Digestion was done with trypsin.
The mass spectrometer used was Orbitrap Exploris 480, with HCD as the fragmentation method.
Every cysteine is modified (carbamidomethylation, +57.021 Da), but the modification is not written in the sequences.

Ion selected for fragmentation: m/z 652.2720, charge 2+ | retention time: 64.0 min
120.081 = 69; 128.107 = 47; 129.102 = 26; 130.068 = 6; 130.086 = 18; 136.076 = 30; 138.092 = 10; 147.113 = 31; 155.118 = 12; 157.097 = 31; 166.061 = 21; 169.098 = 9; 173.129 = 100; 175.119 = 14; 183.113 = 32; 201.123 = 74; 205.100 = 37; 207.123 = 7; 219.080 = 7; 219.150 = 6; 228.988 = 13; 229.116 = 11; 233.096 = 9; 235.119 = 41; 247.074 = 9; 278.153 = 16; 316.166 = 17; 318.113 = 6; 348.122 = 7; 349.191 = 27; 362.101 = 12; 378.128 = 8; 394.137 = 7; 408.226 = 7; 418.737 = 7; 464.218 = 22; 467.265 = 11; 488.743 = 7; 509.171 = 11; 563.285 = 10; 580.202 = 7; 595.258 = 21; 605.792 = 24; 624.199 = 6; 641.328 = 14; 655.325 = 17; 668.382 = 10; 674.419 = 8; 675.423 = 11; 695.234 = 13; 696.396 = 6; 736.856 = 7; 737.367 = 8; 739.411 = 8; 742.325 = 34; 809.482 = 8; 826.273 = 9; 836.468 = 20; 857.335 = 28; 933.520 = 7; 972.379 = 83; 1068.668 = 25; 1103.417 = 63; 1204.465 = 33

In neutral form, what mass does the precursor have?
The calculation (m/z − 1.00728) × 2 returns 1302.529 Da.

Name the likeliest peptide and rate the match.
* VTMDDFMN(deam)AMK | 0.99

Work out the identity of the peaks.
m/z 120.081: immonium F
m/z 129.102: y(1)-H2O
m/z 130.086: y(1)-NH3
m/z 147.113: y(1)
m/z 173.129: a(2)
m/z 183.113: b(2)-H2O
m/z 201.123: b(2)
m/z 205.100: TM-CO internal
m/z 219.080: MD-CO internal
m/z 233.096: TM internal
m/z 247.074: MD internal
m/z 278.153: y(2)
m/z 318.113: MN(deam)A internal
m/z 348.122: TMD internal
m/z 349.191: y(3)
m/z 362.101: MDD internal
m/z 378.128: DDF internal
m/z 464.218: y(4)
m/z 509.171: MDDF internal
m/z 595.258: y(5)
m/z 742.325: y(6)
m/z 972.379: y(8)
m/z 1103.417: y(9)
m/z 1204.465: y(10)

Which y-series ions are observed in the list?
y1, y2, y3, y4, y5, y6, y8, y9 and y10.

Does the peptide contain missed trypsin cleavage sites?
Zero.